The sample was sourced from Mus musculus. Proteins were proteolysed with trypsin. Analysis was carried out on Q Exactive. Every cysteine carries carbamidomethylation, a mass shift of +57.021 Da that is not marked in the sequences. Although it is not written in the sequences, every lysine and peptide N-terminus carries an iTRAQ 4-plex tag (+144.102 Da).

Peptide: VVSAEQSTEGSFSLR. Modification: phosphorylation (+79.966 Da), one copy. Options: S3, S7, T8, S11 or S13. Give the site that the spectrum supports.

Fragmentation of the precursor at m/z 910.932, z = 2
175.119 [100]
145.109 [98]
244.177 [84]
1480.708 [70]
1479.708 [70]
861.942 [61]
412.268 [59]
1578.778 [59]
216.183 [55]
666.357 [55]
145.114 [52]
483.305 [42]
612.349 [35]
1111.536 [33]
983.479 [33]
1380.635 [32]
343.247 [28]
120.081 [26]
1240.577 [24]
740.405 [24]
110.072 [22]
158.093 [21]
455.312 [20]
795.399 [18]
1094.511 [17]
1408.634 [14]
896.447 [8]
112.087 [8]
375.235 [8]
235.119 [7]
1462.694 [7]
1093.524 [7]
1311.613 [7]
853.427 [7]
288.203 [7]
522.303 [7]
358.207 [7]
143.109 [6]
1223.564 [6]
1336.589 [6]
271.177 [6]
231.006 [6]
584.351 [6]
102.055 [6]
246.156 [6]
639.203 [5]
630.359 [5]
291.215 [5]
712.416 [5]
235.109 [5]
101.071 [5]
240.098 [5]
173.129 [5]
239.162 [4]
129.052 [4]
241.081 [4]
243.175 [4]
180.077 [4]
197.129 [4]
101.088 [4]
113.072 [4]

It sits on S3: VVS[Phospho]AEQSTEGSFSLR. The ion evidence from y9 at 983.479, y10 at 1111.536 and y11 at 1240.577 matches a modified S3 and not a modification on S7. Take y9 at 983.479, y10 at 1111.536 and y11 at 1240.577: this evidence fits S3 and not T8. S3 accounts for y6 at 666.357, y9 at 983.479 and y10 at 1111.536, which S11 cannot do.

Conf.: very strong, 99%
Fragment annotation: 175.119 is y1, 145.109 is cleaved tag, 244.177 is b1, 1480.708 is y14-H3PO4 isotope, 1479.708 is y14-H3PO4, 861.942 is precursor-H3PO4++, 412.268 is b3-H3PO4, 216.183 is a1, 666.357 is y6, 483.305 is b4-H3PO4, 612.349 is b5-H3PO4, 1111.536 is y10, 983.479 is y9, 1380.635 is y13-H3PO4, 343.247 is b2, 120.081 is immonium F, 1240.577 is y11, 740.405 is b6-H3PO4, 158.093 is y1-NH3, 795.399 is y7, 1094.511 is y10-NH3, 896.447 is y8, 112.087 is immonium R-NH3, 375.235 is y3, 1093.524 is y10-H2O, 1311.613 is y12, 288.203 is y2, 522.303 is y4, 358.207 is y3-NH3, 1223.564 is y11-NH3, 271.177 is y2-NH3, 102.055 is immonium E, 235.109 is int. SF, 101.071 is immonium Q